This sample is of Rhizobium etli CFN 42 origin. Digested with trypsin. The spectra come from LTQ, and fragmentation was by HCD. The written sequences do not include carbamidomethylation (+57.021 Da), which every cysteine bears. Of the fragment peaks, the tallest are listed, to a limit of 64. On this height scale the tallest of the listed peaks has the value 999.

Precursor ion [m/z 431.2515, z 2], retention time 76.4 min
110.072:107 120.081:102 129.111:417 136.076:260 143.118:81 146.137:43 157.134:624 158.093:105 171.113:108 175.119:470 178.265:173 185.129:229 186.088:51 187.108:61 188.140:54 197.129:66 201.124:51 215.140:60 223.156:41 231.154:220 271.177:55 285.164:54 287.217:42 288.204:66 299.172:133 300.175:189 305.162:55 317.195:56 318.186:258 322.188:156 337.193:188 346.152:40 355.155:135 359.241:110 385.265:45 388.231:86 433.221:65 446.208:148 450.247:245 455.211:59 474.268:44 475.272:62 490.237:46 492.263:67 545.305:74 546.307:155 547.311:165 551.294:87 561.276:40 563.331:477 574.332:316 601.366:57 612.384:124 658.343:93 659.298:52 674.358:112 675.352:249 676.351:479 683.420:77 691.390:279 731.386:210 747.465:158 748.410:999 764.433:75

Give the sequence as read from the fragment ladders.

Charge 2+ and m/z 431.2515 put the neutral mass of the precursor at 860.488 Da.

y ions in order from the C-terminus, measured from water plus a proton (19.018):
y1 175.119: +156.101 = R
y2 322.188: +147.069 = F
y3 450.247: +128.059 = Q
y4 563.331: +113.084 = L/I
y5 691.390: +128.059 = Q
y6 748.410: +57.020 = G
MH+ exceeds the last y ion by 113.09, corresponding to L/I

The b-ion series, read from the N-terminus, with a start of 1.007 (one proton):
b2 171.113: +170.106 = possibly A + V, or G + L/I (order not shown)
b3 299.172: +128.059 = Q

matched_peptide = LGQLQFR; calculated_mass = 860.487 Da. Caveat: nothing in these steps tells L from I.

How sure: almost certain
Ions assigned: 175.119 [y1]; 322.188 [y2]; 450.247 [y3]; 563.331 [y4]; 691.390 [y5]; 748.410 [y6]; 171.113 [b2]; 299.172 [b3]; 158.093 [y1-NH3]; 305.162 [y2-NH3]; 433.221 [y3-NH3]; 546.307 [y4-NH3]; 674.358 [y5-NH3]; 731.386 [y6-NH3]; 143.118 [a2]; 271.177 [a3]; 120.081 [F immonium]